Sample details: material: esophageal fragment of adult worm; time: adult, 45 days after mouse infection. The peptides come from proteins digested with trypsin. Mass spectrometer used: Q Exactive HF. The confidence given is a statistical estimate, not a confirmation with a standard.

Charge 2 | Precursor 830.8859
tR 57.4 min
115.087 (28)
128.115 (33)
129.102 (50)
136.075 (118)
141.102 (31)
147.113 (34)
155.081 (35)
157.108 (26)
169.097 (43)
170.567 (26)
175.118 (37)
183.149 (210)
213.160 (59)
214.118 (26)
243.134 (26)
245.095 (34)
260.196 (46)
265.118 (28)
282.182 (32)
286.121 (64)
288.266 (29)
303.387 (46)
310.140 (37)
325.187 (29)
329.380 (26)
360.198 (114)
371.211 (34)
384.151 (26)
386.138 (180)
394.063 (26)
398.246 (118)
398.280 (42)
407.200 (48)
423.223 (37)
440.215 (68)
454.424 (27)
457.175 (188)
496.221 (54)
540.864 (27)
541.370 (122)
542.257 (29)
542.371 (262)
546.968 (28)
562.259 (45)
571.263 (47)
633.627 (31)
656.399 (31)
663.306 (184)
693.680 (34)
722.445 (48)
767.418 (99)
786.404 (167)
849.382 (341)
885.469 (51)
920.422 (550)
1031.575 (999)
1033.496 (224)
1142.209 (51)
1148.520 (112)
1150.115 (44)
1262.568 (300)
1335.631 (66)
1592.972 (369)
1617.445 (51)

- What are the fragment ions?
  175.118 -> y1 | 360.198 -> y3 | 562.259 -> y5 | 663.306 -> y6 | 849.382 -> y7 | 920.422 -> y8 | 1033.496 -> y9 | 1148.520 -> y10 | 1262.568 -> y11 | 286.121 -> b3 | 157.108 -> y1-H2O | 496.221 -> b5-NH3 | 325.187 -> PIN internal | 440.215 -> PIND internal

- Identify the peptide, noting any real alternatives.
  * MGPINDLAWTSDNAR | near certain

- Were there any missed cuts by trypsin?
  None present.

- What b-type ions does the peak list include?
  b3.

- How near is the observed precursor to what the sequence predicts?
  Calculation gives m/z 830.8910, hence an error of -6.2 ppm.

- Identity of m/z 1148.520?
  Assignment for m/z 1148.520: y10, i.e. the last 10 residues (DLAWTSDNAR), charge 1+.